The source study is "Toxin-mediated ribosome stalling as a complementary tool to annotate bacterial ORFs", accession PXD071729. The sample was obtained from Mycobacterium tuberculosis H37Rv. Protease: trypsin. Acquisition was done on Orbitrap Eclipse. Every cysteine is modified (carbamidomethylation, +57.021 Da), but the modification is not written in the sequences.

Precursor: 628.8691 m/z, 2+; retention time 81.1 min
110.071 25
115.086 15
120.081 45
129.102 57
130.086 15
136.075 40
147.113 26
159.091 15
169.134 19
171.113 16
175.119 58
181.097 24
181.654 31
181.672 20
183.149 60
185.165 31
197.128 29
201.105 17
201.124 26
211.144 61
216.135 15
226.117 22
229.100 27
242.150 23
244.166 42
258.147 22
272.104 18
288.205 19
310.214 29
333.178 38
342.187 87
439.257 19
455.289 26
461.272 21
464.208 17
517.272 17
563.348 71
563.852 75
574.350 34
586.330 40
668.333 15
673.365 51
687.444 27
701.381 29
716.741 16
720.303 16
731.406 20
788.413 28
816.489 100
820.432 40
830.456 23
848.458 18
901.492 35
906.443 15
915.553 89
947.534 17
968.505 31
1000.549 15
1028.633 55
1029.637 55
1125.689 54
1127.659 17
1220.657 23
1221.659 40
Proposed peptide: MPLVEIIKGEK (high, 99%)
Chemical formula: C57H101N13O16S
Error: +2.1 ppm
Intensity explained: 45%
Bond coverage: 9 of 10
Organism: Mycobacterium tuberculosis
Neutral mass: 1255.724 Da
Residues the ladder does not order: G9-E10
Identified fragments: y1+ at 147.11, y3+ at 333.18, y4+ at 461.27, y5+ at 574.35, y6+ at 687.44, y7+ at 816.49, y8+ at 915.55, y9+ at 1028.63, y10+ at 1125.69, y10++ at 563.35, b2+ at 229.10, b3+ at 342.19, y1-H2O+ at 129.10, y1-NH3+ at 130.09, y2-H2O+ at 258.15, a2+ at 201.11, PLV internal at 310.21, PLVE internal at 439.26, LVEI internal at 455.29, y10++ iso1 at 563.85, y9+ iso1 at 1029.64